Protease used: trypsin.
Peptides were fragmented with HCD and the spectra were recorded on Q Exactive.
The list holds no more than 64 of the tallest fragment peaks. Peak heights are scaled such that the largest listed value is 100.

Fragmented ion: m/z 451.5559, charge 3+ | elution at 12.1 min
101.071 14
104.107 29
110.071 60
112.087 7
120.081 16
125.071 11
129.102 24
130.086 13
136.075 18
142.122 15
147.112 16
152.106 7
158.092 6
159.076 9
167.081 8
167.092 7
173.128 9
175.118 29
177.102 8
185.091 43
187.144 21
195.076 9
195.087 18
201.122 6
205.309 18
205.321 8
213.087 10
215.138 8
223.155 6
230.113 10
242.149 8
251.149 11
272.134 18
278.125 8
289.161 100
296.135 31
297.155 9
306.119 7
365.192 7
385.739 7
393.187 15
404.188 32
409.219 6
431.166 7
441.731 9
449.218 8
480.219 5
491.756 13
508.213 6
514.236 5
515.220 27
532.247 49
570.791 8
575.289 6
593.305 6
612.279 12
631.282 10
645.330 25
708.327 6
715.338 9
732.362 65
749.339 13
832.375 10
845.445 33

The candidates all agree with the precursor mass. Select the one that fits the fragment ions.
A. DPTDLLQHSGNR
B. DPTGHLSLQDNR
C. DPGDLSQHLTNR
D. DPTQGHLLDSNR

B; DPTGHLSLQDNR. The counts of b and y ions that match are 4 for A, 12 for B, 4 for C and 4 for D.

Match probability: 99%
What each peak is:
101.071: Imm-Q
110.071: Imm-H
112.087: Imm-R-NH3
158.092: y1-NH3
159.076: int. TG
167.092: int. GH-CO
173.128: int. LS-CO
175.118: y1
185.091: a2
195.076: b2-H2O
195.087: int. GH
201.122: int. LS
213.087: b2
223.155: int. HL-CO
242.149: int. LQ
251.149: int. HL
272.134: y2-NH3
278.125: int. TGH-H2O
289.161: y2
296.135: int. TGH
393.187: int. PTGH
404.188: y3
409.219: int. TGHL
480.219: a5
491.756: y8 2+
508.213: b5
514.236: y4-H2O
515.220: y4-NH3
532.247: y4
570.791: y10 2+
593.305: int. PTGHLS
645.330: y5
708.327: b7
715.338: y6-NH3
732.362: y6
845.445: y7